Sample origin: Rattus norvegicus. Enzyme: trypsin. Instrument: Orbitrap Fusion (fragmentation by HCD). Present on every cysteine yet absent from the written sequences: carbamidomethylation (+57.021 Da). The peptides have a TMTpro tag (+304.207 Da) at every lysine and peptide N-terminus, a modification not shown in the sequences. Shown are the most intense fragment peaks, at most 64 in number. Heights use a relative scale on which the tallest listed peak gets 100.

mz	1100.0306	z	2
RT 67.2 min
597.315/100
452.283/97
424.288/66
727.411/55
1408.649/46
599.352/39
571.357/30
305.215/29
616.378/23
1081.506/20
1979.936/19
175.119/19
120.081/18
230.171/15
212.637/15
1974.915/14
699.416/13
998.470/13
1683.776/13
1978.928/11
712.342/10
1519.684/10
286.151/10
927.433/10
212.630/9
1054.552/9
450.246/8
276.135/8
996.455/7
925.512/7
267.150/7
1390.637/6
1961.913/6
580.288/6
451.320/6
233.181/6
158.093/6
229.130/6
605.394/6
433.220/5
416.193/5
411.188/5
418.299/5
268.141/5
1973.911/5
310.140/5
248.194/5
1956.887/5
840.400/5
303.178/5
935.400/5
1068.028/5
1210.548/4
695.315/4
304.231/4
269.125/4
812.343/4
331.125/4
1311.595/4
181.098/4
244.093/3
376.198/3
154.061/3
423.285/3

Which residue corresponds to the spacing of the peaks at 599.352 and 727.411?
The distance between the peaks is 128.059, which fits the residue mass of glutamine (Q), 128.059.

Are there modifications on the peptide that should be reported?
Yes, modified as follows: oxidation on M7.

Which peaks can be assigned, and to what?
y1 +R 175.119
y2 +Q 303.178
y3 +F 450.246
y4 +F 597.315
y5 +D 712.342
y6 +Q 840.400
y7 +S 927.433
y8 +A 998.470
b1 +F 452.283
b2 +F 599.352
b3 +Q 727.411
b5 +PT 925.512
b6 +E 1054.552
y1-NH3 158.093
y2-NH3 286.151
y3-NH3 433.220
y4-NH3 580.288
y5-NH3 695.315
y9-CH4SO 1081.506
y10-CH4SO 1210.548
y11-CH4SO 1311.595
y12-CH4SO 1408.649
y14-CH4SO 1683.776
a1 424.288
a2 571.357
a3 699.416
p-CH4SO^2+ 1068.028
QD internal 244.093
FQ internal 276.135
SQD internal 331.125
immonium F 120.081
tag ion 305.215

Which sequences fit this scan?
FFQPTEM(ox)ASQDFFQR
How sure: very high, 99%

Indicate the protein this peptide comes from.
AP-2 complex subunit alpha-2 (Ap2a2, P18484), residues 825 to 839.

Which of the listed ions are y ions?
y1, y2, y3, y4, y5, y6, y7 and y8.

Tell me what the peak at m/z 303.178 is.
The annotation at m/z 303.178 is y2, which stands for the last 2 residues (QR), charge 1+.